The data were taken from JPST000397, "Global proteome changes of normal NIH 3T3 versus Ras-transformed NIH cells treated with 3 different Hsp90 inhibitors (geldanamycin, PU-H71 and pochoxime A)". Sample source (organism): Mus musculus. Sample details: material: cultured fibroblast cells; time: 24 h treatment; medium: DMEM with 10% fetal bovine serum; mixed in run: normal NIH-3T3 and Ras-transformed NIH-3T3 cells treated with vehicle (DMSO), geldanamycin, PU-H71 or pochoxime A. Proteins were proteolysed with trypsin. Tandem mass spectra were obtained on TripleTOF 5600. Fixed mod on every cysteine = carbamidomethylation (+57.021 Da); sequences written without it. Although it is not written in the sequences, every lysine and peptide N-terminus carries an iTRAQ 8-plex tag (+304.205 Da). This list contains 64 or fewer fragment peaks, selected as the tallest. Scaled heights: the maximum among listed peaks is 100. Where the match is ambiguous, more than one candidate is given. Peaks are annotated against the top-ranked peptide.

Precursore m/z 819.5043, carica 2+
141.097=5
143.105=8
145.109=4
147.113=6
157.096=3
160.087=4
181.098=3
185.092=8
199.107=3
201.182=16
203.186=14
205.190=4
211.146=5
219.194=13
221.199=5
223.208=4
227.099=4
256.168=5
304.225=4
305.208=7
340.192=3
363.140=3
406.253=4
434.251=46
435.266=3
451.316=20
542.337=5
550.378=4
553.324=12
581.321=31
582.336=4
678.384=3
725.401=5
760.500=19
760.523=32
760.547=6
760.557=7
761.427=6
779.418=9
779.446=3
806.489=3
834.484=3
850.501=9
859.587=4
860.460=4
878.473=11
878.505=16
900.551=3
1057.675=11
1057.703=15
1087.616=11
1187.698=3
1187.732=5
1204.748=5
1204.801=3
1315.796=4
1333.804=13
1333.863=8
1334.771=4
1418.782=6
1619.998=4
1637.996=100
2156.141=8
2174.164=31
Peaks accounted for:
| m/z | ion |
|---|---|
| 406.25 | a1+ |
| 434.25 | b1+ |
| 451.32 | y1+ |
| 550.38 | y2+ |
| 553.32 | a2+ |
| 581.32 | b2+ |
| 678.38 | b3+ |
| 760.52 | y4+ |
| 761.43 | b4-H2O+ |
| 779.42 | b4+ |
| 859.59 | y5+ |
| 878.51 | b5+ |
| 1057.70 | y7+ |
| 1187.70 | b8+ |
| 1187.73 | y8-NH3+ |
| 1204.75 | y8+ |
| 1638.00 | parent+ |
Best match: EFPTVPLVK (99%)
Intensity explained: 50%
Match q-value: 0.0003
Protein: UTP--glucose-1-phosphate uridylyltransferase (Ugp2, Q91ZJ5)
Species: Mus musculus
Observed mass: 1636.994 Da
Order taken from the database: P6-L7